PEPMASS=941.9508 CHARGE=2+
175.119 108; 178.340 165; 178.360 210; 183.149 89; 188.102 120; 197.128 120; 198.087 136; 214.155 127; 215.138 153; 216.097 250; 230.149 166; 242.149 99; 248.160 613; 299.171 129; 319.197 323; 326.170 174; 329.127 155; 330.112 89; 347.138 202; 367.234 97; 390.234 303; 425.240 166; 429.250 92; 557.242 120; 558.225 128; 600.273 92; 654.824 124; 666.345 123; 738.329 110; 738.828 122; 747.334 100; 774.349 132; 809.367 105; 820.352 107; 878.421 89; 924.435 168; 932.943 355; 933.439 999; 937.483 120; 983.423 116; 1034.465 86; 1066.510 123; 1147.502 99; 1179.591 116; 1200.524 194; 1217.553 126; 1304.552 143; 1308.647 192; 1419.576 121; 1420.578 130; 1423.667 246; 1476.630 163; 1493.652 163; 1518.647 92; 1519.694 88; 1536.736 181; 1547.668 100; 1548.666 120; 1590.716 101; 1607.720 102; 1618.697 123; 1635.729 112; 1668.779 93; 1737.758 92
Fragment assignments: 248.160 is y2, 319.197 is y3, 390.234 is y4, 666.345 is y6, 1066.510 is y9, 1179.591 is y10, 1308.647 is y11, 654.824 is y11^2, 1423.667 is y12, 1536.736 is y13, 216.097 is b2, 347.138 is b3, 1217.553 is b10, 1493.652 is b12, 747.334 is b12^2, 1635.729 is b14, 230.149 is y2-18, 198.087 is b2-18, 329.127 is b3-18, 330.112 is b3-17, 557.242 is b5-18, 558.225 is b5-17, 1200.524 is b10-17, 600.273 is b10-18^2, 1476.630 is b12-17, 738.329 is b12-18^2, 1547.668 is b13-17, 1618.697 is b14-17, 809.367 is b14-18^2, 188.102 is a2, 932.943 is precursor-18^2, 933.439 is precursor-17^2, 738.828 is b12-18^2 13C, 1548.666 is b13-17 13C
Shortlist:
  QSMLDEIERDFEAATK [99%]
Chemical formula: C79H127N21O30S; Calculated mass: 1881.8778 Da

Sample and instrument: The sample analysed here came from Arabidopsis thaliana. Recorded for this sample: material: whole seedlings; time: 11 days old. The peptides come from proteins digested with trypsin. Fragmentation by HCD; spectra measured on Orbitrap Fusion Lumos.